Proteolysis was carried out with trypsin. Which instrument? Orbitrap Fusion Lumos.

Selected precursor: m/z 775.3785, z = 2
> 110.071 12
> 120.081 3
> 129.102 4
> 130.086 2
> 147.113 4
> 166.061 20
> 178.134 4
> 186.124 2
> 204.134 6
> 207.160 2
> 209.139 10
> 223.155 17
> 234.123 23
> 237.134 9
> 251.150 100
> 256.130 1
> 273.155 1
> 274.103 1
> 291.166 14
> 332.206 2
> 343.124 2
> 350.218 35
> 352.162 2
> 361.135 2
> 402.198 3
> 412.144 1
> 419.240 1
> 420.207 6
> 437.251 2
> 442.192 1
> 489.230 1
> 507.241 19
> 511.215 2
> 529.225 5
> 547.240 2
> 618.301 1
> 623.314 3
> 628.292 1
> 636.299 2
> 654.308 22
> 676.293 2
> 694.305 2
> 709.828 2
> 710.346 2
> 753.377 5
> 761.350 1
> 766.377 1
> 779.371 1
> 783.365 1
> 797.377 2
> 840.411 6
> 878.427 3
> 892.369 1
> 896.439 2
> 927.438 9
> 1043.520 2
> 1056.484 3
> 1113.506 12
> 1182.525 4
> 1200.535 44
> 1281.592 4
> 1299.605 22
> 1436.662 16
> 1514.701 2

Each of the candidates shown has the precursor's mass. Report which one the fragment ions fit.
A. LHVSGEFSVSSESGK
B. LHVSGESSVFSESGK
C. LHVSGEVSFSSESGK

B; LHVSGESSVFSESGK.

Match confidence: 0.99
Assigned peaks: 147.113 [y1]; 204.134 [y2]; 291.166 [y3]; 420.207 [y4]; 507.241 [y5]; 654.308 [y6]; 753.377 [y7]; 840.411 [y8]; 927.438 [y9]; 1056.484 [y10]; 1113.506 [y11]; 1200.535 [y12]; 1299.605 [y13]; 1436.662 [y14]; 251.150 [b2]; 350.218 [b3]; 437.251 [b4]; 623.314 [b6]; 710.346 [b7]; 797.377 [b8]; 896.439 [b9]; 1043.520 [b10]; 129.102 [y1-H2O]; 130.086 [y1-NH3]; 186.124 [y2-H2O]; 273.155 [y3-H2O]; 402.198 [y4-H2O]; 489.230 [y5-H2O]; 636.299 [y6-H2O]; 1182.525 [y12-H2O]; 1281.592 [y13-H2O]; 709.828 [y14-H2O 2+]; 332.206 [b3-H2O]; 419.240 [b4-H2O]; 779.371 [b8-H2O]; 878.427 [b9-H2O]; 223.155 [a2]; 766.377 [precursor-H2O 2+]; 209.139 [internal HV-CO]; 237.134 [internal HV]; 274.103 [internal SGE]; 361.135 [internal SGES]; 110.071 [imm(H)]; 120.081 [imm(F)]